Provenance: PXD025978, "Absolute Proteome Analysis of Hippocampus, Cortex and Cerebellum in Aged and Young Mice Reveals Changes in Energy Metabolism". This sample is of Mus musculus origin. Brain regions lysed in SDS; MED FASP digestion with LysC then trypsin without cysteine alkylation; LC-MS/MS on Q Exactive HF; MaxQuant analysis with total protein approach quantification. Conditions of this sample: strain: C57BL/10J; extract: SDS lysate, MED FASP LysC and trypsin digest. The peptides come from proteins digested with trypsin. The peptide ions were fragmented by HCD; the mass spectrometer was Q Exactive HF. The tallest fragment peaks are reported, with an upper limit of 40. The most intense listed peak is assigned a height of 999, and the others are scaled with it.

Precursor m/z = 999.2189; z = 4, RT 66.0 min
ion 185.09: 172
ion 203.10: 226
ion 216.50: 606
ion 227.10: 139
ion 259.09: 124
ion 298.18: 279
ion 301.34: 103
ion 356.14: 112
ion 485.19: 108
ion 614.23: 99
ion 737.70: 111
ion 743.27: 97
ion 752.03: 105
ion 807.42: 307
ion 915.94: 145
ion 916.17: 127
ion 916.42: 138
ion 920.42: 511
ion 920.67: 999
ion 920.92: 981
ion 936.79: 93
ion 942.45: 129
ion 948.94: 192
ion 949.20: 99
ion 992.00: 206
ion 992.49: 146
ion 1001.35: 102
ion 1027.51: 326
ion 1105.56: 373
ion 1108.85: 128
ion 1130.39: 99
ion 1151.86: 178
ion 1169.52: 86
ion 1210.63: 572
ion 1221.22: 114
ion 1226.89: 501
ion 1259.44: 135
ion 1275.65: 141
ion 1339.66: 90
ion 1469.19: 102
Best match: TTIPEEEEEEEEEPIGVAVEEERFHQQGAPRASNK
Reliability: 0.60
Other candidates: nothing close
Observed mass: 3992.846 Da
Fragment matches: b2-H2O (185.09) | b2 (203.10) | b3-H2O (298.18) | int(PEE) (356.14) | int(PEEE) (485.19) | int(PEEEE) (614.23) | int(PEEEEE) (743.27) | y22^3+ (807.42) | y32^4+ (920.42) | y32^4+ iso1 (920.67) | y32^4+ iso2 (920.92) | y16^2+ (942.45) | y17^2+ (992.00) | y18^2+ (1027.51) | y20^2+ (1105.56) | y22^2+ (1210.63) | y32^3+ (1226.89) | y24^2+ (1339.66)